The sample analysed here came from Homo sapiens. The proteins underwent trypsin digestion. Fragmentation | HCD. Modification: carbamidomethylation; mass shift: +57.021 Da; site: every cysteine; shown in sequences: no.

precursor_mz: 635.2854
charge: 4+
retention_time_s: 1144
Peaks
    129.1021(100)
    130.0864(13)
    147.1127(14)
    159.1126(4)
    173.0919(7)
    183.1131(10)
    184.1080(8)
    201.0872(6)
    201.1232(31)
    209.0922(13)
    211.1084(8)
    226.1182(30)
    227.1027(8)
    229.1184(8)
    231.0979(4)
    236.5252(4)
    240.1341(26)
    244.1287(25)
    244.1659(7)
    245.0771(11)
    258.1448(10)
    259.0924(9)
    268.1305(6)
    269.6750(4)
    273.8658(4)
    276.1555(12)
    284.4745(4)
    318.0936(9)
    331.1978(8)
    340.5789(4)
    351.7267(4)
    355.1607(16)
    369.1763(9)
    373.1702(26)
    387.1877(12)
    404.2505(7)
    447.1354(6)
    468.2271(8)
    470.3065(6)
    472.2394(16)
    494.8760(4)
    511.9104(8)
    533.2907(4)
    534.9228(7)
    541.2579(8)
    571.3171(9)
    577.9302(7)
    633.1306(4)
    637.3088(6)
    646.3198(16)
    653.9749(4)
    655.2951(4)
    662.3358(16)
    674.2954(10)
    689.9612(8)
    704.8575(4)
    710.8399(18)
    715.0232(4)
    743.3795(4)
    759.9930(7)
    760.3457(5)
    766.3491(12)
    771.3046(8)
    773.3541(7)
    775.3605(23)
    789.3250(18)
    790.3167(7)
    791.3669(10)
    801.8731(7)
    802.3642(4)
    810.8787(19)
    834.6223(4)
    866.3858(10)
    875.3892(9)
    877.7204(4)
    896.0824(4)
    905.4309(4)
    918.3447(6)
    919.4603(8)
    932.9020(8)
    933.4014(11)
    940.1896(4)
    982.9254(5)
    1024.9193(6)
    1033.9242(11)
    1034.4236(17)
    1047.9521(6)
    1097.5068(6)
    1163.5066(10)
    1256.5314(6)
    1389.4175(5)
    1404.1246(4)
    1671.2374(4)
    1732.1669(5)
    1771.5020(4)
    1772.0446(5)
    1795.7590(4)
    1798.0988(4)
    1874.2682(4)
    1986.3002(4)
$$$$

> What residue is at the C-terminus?
K = lysine.

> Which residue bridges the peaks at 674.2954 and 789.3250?
The two peaks differ by 115.0296; this matches aspartate (D), residue mass 115.0269.

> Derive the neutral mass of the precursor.
2537.112 Da, calculated as (m/z − 1.00728) × 4.

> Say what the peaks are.
147.1127 y(1) +K, 276.1555 y(2) +E, 404.2505 y(3) +K, 533.2907 y(4) +E, 662.3358 y(5) +E, 791.3669 y(6) +E, 919.4603 y(7) +K, 646.3198 y(10)++ +KED, 710.8399 y(11)++ +E, 775.3605 y(12)++ +E, 810.8787 y(13)++ +A, 875.3892 y(14)++ +E, 932.9020 y(15)++ +D, 244.1287 b(2) +DK, 373.1702 b(3) +E, 472.2394 b(4) +V, 674.2954 b(6) +SD, 789.3250 b(7) +D, 129.1021 y(1)-H2O, 130.0864 y(1)-NH3, 258.1448 y(2)-H2O, 773.3541 y(6)-H2O, 387.1877 y(6)-H2O++, 637.3088 y(10)-H2O++, 766.3491 y(12)-H2O++, 801.8731 y(13)-H2O++, 802.3642 y(13)-NH3++, 866.3858 y(14)-H2O++, 226.1182 b(2)-H2O, 227.1027 b(2)-NH3, 355.1607 b(3)-H2O, 541.2579 b(5)-H2O, 771.3046 b(7)-H2O, 173.0919 int. EA-CO, 201.0872 int. EA, 201.1232 int. EV-CO, 211.1084 int. EV-H2O, 229.1184 int. EV, 231.0979 int. EE-CO, 245.0771 int. DE, 259.0924 int. EE, 318.0936 int. SDD, 447.1354 int. SDDE, 933.4014 y(15)++ M+1

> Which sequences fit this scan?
{"DKEVSDDEAEEKEDKEEEKEK": "99%"}

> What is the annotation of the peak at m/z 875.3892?
m/z 875.3892 is due to y(14)++, that is, the last 14 residues (EAEEKEDKEEEKEK), charge 2+.

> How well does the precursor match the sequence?
The m/z calculates to 635.2858, so the error is -0.6 ppm.

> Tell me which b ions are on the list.
b2, b3, b4, b6 and b7.

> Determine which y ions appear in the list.
y1, y2, y3, y4, y5, y6, y7, y10, y11, y12, y13, y14 and y15.